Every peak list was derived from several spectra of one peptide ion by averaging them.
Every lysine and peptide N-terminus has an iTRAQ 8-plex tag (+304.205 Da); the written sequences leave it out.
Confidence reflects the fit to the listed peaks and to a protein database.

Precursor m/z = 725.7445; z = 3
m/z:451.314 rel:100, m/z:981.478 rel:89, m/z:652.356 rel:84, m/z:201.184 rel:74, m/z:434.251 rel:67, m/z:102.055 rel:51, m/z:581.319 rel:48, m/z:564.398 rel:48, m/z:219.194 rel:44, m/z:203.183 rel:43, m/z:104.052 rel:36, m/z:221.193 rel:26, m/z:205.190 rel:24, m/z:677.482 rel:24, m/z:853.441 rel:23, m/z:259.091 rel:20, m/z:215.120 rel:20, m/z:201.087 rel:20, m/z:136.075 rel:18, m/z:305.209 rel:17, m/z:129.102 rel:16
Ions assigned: 451.314: y1 | 981.478: b6 | 652.356: b3 | 434.251: b1 | 102.055: immonium E | 581.319: b2 | 564.398: y2 | 104.052: immonium M | 677.482: y3 | 259.091: int(EE) | 201.087: int(AE) | 305.209: intact tag
Possible identities:
1) EFAAEEISSMVLIK 70%
2) Q[Deamidated]FAAEEISSMVLIK 20%
The fragments do not clearly separate these candidates.

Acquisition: The sample originates from Arabidopsis thaliana. The data were collected using HCD fragmentation.